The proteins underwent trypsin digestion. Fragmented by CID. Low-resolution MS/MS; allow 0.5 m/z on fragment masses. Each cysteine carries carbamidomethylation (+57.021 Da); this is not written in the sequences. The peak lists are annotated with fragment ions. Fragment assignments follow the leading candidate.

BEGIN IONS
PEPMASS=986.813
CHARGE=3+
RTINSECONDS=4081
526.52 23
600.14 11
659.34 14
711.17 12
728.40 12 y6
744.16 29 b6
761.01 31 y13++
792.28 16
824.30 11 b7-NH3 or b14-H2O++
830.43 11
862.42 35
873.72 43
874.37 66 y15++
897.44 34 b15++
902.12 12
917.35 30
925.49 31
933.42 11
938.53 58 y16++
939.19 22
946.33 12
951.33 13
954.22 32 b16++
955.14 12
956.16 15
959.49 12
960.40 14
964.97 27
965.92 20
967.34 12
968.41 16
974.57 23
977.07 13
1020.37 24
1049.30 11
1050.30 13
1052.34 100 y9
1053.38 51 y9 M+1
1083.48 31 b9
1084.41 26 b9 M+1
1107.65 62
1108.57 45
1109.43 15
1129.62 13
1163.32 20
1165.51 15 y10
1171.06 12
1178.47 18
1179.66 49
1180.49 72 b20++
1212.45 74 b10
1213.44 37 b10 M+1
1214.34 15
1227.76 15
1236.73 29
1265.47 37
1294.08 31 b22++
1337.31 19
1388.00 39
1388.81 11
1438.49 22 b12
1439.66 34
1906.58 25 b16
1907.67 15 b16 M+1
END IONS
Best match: FIQPEEPELEPEPEEIPVQEPEPEK
Posterior probability: 90%
Mods: none | Calculated monoisotopic mass: 2957.4070 Da | Backbone bonds with an ion: 9 of 24 | Precursor neutral mass: 2957.417 Da | Order not shown by the fragments: F1-E6, P7-L9, P11-E12, P13-E15, P17-Q19, P21-E22, P23-K25